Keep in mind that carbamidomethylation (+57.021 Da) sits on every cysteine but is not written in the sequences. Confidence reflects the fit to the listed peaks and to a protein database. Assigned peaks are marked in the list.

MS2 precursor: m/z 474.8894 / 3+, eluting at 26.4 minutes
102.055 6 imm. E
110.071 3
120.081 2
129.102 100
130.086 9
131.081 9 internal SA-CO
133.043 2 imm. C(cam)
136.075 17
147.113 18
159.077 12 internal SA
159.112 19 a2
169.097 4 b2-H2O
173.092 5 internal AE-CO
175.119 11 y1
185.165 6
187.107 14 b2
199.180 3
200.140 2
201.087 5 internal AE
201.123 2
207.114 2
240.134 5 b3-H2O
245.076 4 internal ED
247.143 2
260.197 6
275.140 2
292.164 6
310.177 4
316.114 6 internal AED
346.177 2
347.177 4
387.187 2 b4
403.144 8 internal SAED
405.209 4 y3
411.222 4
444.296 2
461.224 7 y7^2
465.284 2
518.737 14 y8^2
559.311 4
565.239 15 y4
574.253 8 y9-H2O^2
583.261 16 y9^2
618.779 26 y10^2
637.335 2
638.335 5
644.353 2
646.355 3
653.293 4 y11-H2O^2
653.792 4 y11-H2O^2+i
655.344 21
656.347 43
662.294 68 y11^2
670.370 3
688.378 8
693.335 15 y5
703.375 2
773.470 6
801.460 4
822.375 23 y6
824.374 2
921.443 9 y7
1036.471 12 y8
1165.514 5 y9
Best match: VSAEDVEKCTER
Posterior probability: 0.99
Formula: C56H95N17O24S; Calculated mass: 1421.6457 Da; Precursor mass error: +0.5 ppm; Backbone bonds with an ion: 10 of 11; Organism: Nasonia vitripennis; Precursor neutral mass: 1421.646 Da; Residues the ladder does not order: T10-E11

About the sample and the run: The sample is from Nasonia vitripennis. The enzyme used for digestion was trypsin. MS instrument: Q Exactive HF.